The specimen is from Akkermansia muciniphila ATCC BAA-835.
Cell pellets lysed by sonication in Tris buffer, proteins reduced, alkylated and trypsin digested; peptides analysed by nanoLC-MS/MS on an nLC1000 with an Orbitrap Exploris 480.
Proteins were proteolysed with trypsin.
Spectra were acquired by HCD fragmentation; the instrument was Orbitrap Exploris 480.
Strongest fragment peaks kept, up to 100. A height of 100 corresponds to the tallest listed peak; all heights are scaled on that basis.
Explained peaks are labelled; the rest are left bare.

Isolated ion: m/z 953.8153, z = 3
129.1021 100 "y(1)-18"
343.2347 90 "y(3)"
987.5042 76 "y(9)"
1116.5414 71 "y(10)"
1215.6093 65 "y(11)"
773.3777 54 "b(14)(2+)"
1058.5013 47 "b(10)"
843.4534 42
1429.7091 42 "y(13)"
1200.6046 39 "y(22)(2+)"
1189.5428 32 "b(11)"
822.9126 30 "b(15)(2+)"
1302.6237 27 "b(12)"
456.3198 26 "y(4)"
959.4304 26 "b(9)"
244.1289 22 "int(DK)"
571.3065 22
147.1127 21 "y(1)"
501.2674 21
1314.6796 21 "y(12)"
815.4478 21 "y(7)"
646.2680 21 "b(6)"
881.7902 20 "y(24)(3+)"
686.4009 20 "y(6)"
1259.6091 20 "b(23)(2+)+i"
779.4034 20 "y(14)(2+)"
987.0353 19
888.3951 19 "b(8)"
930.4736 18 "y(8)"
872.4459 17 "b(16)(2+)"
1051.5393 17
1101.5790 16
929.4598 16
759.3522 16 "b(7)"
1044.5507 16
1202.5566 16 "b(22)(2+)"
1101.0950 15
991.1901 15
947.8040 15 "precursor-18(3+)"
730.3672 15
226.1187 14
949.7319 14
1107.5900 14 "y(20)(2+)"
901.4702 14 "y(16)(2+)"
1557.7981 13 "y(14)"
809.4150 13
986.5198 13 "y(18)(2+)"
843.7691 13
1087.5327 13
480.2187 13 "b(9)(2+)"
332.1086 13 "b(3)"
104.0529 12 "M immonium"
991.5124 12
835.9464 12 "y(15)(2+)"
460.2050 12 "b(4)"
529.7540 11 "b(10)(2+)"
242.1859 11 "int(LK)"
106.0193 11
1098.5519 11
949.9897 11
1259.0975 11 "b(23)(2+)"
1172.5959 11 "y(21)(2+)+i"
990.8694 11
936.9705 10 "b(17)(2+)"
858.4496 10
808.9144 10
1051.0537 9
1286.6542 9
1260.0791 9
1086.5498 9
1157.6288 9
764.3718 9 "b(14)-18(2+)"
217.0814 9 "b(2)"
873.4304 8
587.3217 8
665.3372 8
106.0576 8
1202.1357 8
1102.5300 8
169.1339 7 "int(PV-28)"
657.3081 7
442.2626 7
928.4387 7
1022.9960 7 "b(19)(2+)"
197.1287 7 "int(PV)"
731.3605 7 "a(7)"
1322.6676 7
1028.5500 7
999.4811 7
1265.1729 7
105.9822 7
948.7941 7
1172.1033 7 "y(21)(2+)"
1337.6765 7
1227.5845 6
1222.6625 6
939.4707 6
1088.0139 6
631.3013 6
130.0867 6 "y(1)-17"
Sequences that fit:
1. TDDKGELEAVMLKDVVEGDETELPVK, probability 99%
Modified residues: none | Explained intensity: 69% | Bonds covered: 22 of 25 | Protein match: Thioredoxin reductase (Amuc_1269, B2URK9) | Organism: Akkermansia muciniphila | Observed mass: 2858.424 Da